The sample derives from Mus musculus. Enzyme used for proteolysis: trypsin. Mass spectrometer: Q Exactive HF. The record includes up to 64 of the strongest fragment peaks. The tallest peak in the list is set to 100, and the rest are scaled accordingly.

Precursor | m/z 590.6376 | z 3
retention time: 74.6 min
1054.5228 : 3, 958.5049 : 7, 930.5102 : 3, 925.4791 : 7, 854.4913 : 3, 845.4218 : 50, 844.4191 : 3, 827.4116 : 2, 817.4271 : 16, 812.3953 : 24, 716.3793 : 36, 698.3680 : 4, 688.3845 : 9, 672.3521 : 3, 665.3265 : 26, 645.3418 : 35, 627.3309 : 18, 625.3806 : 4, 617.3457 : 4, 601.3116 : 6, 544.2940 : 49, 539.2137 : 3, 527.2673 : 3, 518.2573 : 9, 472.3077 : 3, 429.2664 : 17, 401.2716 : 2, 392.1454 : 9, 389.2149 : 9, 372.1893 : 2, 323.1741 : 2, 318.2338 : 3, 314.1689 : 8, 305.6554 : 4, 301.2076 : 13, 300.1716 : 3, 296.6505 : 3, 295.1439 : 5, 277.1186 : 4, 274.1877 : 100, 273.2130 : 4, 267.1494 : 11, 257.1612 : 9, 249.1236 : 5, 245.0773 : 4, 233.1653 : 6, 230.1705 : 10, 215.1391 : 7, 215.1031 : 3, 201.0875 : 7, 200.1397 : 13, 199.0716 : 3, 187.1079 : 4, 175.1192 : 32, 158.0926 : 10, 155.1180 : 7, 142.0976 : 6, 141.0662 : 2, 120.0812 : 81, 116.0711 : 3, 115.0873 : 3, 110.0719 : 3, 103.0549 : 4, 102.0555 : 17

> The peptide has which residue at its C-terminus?
Arginine, i.e. R.

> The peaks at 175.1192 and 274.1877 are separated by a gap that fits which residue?
The gap comes to 99.0685. The residue that fits is valine (V), residue mass 99.0684.

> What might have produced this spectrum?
{"(+229.16)-AQDTAELFFEDVR": 0.99}

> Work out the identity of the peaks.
{"y2": 274.19, "Imm-F": 120.08, "b6": 845.42, "b3": 544.29, "b5": 716.38, "b4": 645.34, "y1": 175.12, "y5": 665.33, "y6": 812.40, "b4-H2O": 627.33, "b2": 429.27, "Imm-E": 102.06, "a6": 817.43, "b1": 301.21, "internal-FF-CO": 267.15, "intact tag": 230.17, "y1-NH3": 158.09, "y4": 518.26, "y2-NH3": 257.16, "internal-FED": 392.15, "a5": 688.38, "y3": 389.21, "internal-AEL": 314.17, "y7": 925.48, "internal-AE": 201.09, "b7": 958.50, "internal-FF": 295.14, "internal-FE-CO": 249.12, "a1": 273.21, "internal-ED": 245.08, "b5-H2O": 698.37, "internal-DV-CO": 187.11, "internal-FE": 277.12, "a4": 617.35, "y8": 1054.52, "internal-FFED": 539.21, "a7": 930.51, "internal-DV": 215.10, "b3-NH3": 527.27, "a2": 401.27, "b6-H2O": 827.41, "y3-NH3": 372.19}

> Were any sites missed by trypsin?
It has none.